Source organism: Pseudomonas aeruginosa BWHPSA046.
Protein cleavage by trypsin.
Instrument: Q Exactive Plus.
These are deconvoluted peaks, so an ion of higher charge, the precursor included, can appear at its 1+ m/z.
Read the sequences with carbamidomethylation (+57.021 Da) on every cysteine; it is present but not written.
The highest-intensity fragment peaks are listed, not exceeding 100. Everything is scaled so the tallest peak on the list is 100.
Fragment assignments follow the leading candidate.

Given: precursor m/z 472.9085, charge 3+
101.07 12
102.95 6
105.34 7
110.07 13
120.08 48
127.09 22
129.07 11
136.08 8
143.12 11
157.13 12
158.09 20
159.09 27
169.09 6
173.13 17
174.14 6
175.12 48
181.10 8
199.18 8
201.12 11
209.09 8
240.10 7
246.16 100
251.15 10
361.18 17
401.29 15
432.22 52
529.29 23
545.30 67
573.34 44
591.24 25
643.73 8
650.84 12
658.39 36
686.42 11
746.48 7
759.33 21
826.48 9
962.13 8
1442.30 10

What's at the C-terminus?
Arginine, written R.

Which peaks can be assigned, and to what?
175.12: y1+ +R, 246.16: y2+ +A, 361.18: y3+ +D, 181.10: y3++, 432.22: y4+ +A, 545.30: y5+ +L, 658.39: y6+ +L, 826.48: y8+ +PA, 129.07: b2+ +AG, 591.24: b6+, 759.33: b8+ +PA, 158.09: y1-NH3+, 101.07: a2+, 120.08: imm(F)

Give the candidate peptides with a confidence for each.
AGAEDFPALLADAR - near certain, 99%

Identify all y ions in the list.
y1, y2, y3, y4, y5, y6 and y8.